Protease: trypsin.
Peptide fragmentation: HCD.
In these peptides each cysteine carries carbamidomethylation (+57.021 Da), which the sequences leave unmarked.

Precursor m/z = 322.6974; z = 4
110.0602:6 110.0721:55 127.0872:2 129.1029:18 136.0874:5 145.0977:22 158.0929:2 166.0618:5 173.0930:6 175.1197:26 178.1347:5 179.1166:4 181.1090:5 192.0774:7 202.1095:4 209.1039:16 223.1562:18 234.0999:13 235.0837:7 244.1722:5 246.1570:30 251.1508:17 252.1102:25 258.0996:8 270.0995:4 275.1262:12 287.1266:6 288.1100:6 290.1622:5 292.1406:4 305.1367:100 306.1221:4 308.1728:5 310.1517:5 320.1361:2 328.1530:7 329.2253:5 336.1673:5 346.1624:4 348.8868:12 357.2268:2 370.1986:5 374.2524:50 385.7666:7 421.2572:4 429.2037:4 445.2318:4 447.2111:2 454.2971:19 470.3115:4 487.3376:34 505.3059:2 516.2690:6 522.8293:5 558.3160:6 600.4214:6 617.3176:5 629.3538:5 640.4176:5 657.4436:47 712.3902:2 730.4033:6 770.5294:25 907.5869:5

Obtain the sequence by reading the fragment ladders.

The neutral mass of the precursor (m/z 322.6974, 4+) is 1286.760 Da.

y series (read from the C-terminus; start 19.018, water plus a proton):
y1 175.1197: +156.1019 = R
y2 246.1570: +71.0373 = A
y3 374.2524: +128.0954 = K
y4 487.3376: +113.0852 = L/I
y5 600.4214: +113.0838 = L/I
y6 657.4436: +57.0222 = G
y7 770.5294: +113.0858 = L/I
y8 907.5869: +137.0575 = H
Delta (MH+ - last y): 380.18 = a gap (residues unknown)

That gives [380.18]HLGLLKAR; these steps do not settle the rest. L = Leu or Ile.

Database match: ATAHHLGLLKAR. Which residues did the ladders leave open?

380.18: ATAH, 380.181 by calculation
Whole peptide: calculated 1286.757 Da, measured 1286.760.

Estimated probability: 99%
Fragment annotation: imm(H) at 110.0721 | y3 at 374.2524 | y6 at 657.4436 | y4 at 487.3376 | y2 at 246.1570 | y1 at 175.1197 | y7 at 770.5294 | a2 at 145.0977 | y8^2 at 454.2971 | internal HL-28 at 223.1562 | internal HL at 251.1508 | internal AH at 209.1039 | y9^3 at 348.8868 | internal HH at 275.1262 | y7^2 at 385.7666 | y5 at 600.4214 | b2 at 173.0930 | y4^2 at 244.1722 | y6^2 at 329.2253 | internal AH-28 at 181.1090 | internal TAH at 310.1517 | internal HLG at 308.1728 | y9^2 at 522.8293 | y8 at 907.5869 | y6-17 at 640.4176 | y4-17 at 470.3115 | internal AHH at 346.1624 | internal HLGL at 421.2572 | internal TAH-18 at 292.1406 | y3-17^2 at 179.1166 | internal HHLG at 445.2318 | y3-17 at 357.2268 | y1-17 at 158.0929 | internal TAHH at 447.2111